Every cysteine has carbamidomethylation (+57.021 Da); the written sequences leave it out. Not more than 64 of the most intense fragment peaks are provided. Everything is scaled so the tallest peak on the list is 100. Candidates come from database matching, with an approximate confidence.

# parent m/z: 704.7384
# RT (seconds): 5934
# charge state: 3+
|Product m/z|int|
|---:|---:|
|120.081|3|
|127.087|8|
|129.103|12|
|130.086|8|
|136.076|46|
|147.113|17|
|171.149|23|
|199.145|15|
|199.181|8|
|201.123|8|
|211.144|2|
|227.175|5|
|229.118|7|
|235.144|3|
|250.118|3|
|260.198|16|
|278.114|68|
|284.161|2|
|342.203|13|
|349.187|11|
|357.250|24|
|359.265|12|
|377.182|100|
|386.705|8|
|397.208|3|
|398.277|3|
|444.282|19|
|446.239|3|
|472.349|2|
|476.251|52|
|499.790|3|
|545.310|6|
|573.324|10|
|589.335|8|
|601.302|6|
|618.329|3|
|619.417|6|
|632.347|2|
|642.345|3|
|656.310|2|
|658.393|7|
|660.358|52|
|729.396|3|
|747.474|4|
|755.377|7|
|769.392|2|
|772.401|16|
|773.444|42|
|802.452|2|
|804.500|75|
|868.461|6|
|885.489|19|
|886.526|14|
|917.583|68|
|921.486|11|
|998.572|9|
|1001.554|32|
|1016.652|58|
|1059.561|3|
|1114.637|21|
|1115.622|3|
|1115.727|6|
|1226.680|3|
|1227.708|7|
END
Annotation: y1 147.113 | y2 260.198 | y3 357.250 | y4 444.282 | y5 573.324 | y6 660.358 | y7 773.444 | y8 886.526 | y9 1001.554 | y10 1114.637 | b2 199.145 | b5 601.302 | b6 772.401 | b6++ 386.705 | b7 885.489 | b8 998.572 | b8++ 499.790 | b10 1226.680 | y1-H2O 129.103 | y1-NH3 130.086 | y6-H2O 642.345 | b6-NH3 755.377 | b7-NH3 868.461 | a2 171.149 | II-CO internal 199.181 | IS internal 201.123 | PI internal 211.144 | II internal 227.175 | VE internal 229.118 | ILD internal 342.203 | IK(carb)I internal 398.277
Peptide: VVECIK(carb)IILDLISESPIK
Estimated confidence: 0.70
Other contenders: (carb)-VVECIKIILDLISESPIK 0.30
Localization is not certain.
Neutral mass: 2111.193 Da

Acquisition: The sample was sourced from Homo sapiens. Conditions of this sample: material: saliva; clinical group: healthy; fraction: 1. Digested with trypsin. Fragmentation: HCD.